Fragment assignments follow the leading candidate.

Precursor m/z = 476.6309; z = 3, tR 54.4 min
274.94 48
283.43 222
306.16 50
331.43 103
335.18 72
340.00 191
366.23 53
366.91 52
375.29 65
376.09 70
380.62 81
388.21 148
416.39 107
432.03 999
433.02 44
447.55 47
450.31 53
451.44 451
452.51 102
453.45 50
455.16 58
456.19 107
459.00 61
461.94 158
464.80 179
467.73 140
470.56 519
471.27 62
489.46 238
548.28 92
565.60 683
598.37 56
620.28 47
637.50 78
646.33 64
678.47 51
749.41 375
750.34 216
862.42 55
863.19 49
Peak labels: b4++ at 375.29; b5++ at 432.03; y1 at 451.44; y1 isotope at 452.51; b2 at 565.60; b3 at 678.47; b4 at 749.41; b4 isotope at 750.34
Proposed peptide: [+304.2071]-M[+15.9949]LIALDK[+304.2071] (99%)
Modifications: a TMTpro tag on the N-terminus, oxidation on M1 and a TMTpro tag on K7
Formula: C52[13C]14H116N10[15N]4O17S
Calculated monoisotopic mass: 1426.8715 Da
Mass error: -0.4 ppm
Explained intensity: 47%
Backbone bonds with an ion: 5 of 6
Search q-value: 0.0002
Neutral mass: 1426.871 Da
Order taken from the database: M1-L2

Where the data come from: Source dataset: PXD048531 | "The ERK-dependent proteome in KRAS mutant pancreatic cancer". The analysed material came from Homo sapiens. Experimental condition: material: cultured cells; health: pancreatic ductal adenocarcinoma (KRAS mutant); extract: total peptides (global proteome); multiplexed conditions: SCH772984 1 uM vs vehicle (DMSO), 1 h and 24 h; fraction: 8. The proteins underwent trypsin digestion. The peptide ions were fragmented by CID; the mass spectrometer was Orbitrap Fusion Lumos. Low-resolution MS/MS; allow 0.5 m/z on fragment masses.